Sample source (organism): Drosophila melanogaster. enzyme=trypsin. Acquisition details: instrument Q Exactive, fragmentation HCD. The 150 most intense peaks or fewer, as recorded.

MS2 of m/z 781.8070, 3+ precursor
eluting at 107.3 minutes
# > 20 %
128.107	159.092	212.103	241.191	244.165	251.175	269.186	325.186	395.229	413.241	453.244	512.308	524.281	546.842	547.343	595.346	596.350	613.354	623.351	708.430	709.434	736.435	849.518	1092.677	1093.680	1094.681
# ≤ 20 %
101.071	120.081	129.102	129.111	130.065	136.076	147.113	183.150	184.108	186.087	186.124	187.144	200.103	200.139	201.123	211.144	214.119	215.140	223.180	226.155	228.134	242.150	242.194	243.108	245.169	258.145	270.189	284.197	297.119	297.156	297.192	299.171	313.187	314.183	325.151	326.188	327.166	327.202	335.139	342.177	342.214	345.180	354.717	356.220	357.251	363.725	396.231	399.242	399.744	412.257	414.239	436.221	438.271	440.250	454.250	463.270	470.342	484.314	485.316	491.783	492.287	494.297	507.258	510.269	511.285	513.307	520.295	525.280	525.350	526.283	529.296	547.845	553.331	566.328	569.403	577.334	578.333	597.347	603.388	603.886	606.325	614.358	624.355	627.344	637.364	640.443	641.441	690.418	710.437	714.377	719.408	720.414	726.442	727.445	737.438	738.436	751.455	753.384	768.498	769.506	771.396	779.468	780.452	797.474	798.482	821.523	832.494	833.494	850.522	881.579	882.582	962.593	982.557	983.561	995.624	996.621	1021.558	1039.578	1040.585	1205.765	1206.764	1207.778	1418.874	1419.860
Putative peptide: [Acetyl]-LLSGVTIAQGGVLPNIQAVLLPK
Assignment confidence: fairly confident
PTMs: acetylation on the N-terminus | Mass error: +2.3 ppm | Backbone bonds with an ion: 20 of 22 | Neutral mass: 2342.399 Da | Order not fixed by the main ion series: L1-L2, V19-L20
Fragment matches:
101.07	Imm-Q
128.11	a1
129.10	y1-18
129.11	a1 M+1
147.11	y1
183.15	internal-LP-28
184.11	internal-PN-28
186.09	internal-QG
187.14	internal-TI-28
200.10	internal-AQ
200.14	internal-NI-28
201.12	internal-LS
211.14	internal-LP
212.10	internal-PN
214.12	internal-GGV
215.14	internal-TI
226.16	y2-18
228.13	internal-NI
241.19	a2
242.15	internal-IQ
242.19	a2 M+1
243.11	internal-QGG
244.17	y2
245.17	y2 M+1
251.18	b2-18
258.15	internal-LSG
269.19	b2
270.19	b2 M+1
284.20	internal-AVL
299.17	internal-QAV
313.19	internal-IAQ
325.19	internal-LPN
326.19	internal-LPN M+1
327.20	internal-GGVL
342.18	internal-QGGV
345.18	internal-SGVT
356.22	b3
357.25	y3
395.23	b4-18
396.23	b4-18 M+1
412.26	internal-IQAV
413.24	b4
438.27	internal-LPNI
453.24	internal-PNIQ
454.25	internal-PNIQ M+1
484.31	a5
485.32	a5 M+1
494.30	b5-18
512.31	b5
513.31	b5 M+1
524.28	internal-PNIQA
525.28	internal-PNIQA M+1
546.84	y10^2+
547.34	y10^2+ M+1
547.85	y10^2+ M+2
569.40	y5
595.35	b6-18
596.35	b6-18 M+1
603.39	y11^2+
603.89	y11^2+ M+1
613.35	b6
614.36	b6 M+1
623.35	internal-PNIQAV
624.36	internal-PNIQAV M+1
640.44	y6
641.44	y6 M+1
708.43	b7-18
709.43	b7-18 M+1
710.44	b7-18 M+2
726.44	b7
727.45	b7 M+1
768.50	y7
769.51	y7 M+1
779.47	b8-18
797.47	b8
798.48	b8 M+1
881.58	y8
882.58	y8 M+1
982.56	b10
983.56	b10 M+1
995.62	y9
996.62	y9 M+1
1021.56	b11-18
1039.58	b11
1040.59	b11 M+1
1092.68	y10
1093.68	y10 M+1
1094.68	y10 M+2
1205.77	y11
1206.76	y11 M+1
1418.87	y14